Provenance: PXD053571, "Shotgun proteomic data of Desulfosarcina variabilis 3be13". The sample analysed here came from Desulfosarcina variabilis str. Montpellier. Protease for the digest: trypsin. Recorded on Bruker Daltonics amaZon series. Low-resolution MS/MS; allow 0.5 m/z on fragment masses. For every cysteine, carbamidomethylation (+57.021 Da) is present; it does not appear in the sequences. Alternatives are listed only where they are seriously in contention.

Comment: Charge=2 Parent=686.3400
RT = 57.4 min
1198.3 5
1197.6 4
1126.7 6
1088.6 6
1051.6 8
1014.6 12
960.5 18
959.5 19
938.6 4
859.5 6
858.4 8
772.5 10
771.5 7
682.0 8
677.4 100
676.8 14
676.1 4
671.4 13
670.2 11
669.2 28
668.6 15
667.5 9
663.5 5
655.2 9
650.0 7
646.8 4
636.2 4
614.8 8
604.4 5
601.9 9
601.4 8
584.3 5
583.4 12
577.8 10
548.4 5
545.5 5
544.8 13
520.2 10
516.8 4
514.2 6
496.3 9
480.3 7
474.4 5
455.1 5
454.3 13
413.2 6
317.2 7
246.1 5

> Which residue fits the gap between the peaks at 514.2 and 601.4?
Taking the difference yields 87.2, in agreement with serine (S), residue mass 87.0.

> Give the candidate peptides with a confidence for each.
1. GLLETSTSEHAAR | confident

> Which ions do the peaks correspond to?
y2 246.1; y3 317.2; y4 454.3; y8 858.4; y9 959.5; y9^2 480.3; y10 1088.6; y10^2 544.8; b4 413.2; b5 514.2; b6 601.4; b12 1197.6; b5-H2O 496.3; y5 or b6-H2O 583.4; precursor-H2O^2 677.4; y4 13C 455.1

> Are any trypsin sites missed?
The peptide contains none.